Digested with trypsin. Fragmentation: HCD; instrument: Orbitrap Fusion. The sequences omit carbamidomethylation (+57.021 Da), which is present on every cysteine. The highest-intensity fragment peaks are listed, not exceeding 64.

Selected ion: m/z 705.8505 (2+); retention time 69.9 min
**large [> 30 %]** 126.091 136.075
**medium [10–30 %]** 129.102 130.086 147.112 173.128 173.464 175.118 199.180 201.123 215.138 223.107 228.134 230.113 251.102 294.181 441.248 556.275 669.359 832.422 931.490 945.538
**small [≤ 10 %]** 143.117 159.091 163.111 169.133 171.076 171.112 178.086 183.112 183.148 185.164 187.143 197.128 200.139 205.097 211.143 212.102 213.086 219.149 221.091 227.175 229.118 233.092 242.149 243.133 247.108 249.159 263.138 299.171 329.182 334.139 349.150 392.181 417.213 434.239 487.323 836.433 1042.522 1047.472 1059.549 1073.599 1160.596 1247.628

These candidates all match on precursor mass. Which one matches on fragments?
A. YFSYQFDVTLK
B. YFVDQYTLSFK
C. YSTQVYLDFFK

Answer: C
Matched b and y fragment ions: 2 for A, 3 for B and 11 for C.

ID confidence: secure, 99%
Fragment assignments: Y immonium 136.075, y6 832.422, y1-H2O 129.102, a2 223.107, y7 931.490, y1 147.112, y2 294.181, b2 251.102, y4 556.275, y3 441.248, y5 669.359, y1-NH3 130.086, b2-H2O 233.092, int YLD 392.181, b3-H2O 334.139, y9 1160.596, int TQV 329.182, y8-NH3 1042.522, y8 1059.549, y10 1247.628